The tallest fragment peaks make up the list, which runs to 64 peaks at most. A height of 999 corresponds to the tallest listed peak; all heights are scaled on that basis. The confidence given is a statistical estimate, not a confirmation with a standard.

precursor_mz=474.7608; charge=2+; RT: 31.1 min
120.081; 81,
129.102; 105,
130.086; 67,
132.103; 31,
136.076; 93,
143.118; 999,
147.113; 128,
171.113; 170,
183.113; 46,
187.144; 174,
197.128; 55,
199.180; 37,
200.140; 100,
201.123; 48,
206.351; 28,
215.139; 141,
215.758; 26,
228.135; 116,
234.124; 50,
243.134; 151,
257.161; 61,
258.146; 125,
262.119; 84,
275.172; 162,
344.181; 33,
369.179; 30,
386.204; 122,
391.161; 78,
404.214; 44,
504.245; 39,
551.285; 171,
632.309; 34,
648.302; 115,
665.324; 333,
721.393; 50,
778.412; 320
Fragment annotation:
y1	147.11
y2	275.17
y3	404.21
y4	551.29
y5	665.32
y6	778.41
b2	171.11
y1-H2O	129.10
y1-NH3	130.09
y2-H2O	257.16
y2-NH3	258.15
y3-H2O	386.20
y5-NH3	648.30
a2	143.12
int(IN-CO)	200.14
int(IN)	228.14
int(NF-CO)	234.12
int(NF)	262.12
int(NFE)	391.16
int(INFE)	504.25
immonium F	120.08
ID: GIINFEQK - firm
Matched intensity: 78%
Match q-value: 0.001
Peptide ends: one end was not made by the enzyme
Stretches of unproven order: G1-I2

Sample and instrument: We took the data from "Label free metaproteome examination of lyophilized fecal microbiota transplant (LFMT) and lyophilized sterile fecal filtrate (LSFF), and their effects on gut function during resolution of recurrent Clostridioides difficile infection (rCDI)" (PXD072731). Sample origin: Homo sapiens. The proteins were cleaved with trypsin. Mass spectrometer: Orbitrap Exploris 480. Fragmentation method: HCD.